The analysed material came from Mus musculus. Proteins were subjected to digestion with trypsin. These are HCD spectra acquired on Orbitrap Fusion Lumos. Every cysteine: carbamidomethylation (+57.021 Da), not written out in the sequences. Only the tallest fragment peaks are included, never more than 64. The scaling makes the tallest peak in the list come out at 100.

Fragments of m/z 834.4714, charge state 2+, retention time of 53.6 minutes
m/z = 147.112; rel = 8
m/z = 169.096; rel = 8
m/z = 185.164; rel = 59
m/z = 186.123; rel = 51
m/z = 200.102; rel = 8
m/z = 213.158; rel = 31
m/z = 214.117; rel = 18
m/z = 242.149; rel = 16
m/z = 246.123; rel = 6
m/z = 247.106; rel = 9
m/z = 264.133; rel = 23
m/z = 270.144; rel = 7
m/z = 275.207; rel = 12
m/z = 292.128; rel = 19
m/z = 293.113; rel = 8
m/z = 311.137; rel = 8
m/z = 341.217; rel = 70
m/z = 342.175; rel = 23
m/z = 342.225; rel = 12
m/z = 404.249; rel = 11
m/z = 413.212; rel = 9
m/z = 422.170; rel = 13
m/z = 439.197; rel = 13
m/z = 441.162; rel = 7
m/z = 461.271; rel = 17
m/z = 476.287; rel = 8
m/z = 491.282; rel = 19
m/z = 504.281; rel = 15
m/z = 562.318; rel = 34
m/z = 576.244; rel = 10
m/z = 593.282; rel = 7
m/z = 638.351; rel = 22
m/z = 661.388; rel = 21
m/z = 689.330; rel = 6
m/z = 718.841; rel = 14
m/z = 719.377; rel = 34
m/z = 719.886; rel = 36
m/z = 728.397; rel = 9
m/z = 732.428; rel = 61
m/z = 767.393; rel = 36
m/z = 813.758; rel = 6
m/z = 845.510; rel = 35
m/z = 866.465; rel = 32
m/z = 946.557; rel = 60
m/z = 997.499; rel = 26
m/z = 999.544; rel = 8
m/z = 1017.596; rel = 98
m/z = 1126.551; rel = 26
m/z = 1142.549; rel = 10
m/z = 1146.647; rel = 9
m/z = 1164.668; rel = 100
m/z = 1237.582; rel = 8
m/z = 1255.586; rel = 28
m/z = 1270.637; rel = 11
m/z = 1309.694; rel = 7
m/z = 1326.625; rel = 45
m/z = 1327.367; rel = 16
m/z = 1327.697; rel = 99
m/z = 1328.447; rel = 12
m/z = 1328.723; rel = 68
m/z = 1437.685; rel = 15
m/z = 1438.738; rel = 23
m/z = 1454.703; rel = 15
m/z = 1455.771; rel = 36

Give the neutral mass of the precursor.
1666.928 Da = 2 × (m/z − 1.00728).

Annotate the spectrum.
[(147.112, "y1"), (185.164, "a2"), (213.158, "b2"), (242.149, "int. IQ"), (264.133, "int. QY-CO"), (275.207, "y2"), (292.128, "int. QY"), (311.137, "int. YF"), (341.217, "b3"), (404.249, "y3"), (439.197, "int. QYF"), (461.271, "y4"), (476.287, "a4"), (504.281, "b4"), (562.318, "y5"), (661.388, "y6"), (719.377, "y13-H2O++"), (719.886, "y13-NH3++"), (728.397, "y13++"), (732.428, "y7"), (845.510, "y8"), (946.557, "y9"), (1017.596, "y10"), (1146.647, "y11-H2O"), (1164.668, "y11"), (1309.694, "y12-H2O"), (1438.738, "y13-NH3"), (1455.771, "y13")]

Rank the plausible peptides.
VIQYFATIAVTGEKK
Estimated confidence: near certain

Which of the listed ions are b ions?
b2, b3 and b4.

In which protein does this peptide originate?
Myosin-1 (Myh1, Q5SX40), residues 192 to 206.

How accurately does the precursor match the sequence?
The calculated m/z is 834.4720, so the error is -0.7 ppm.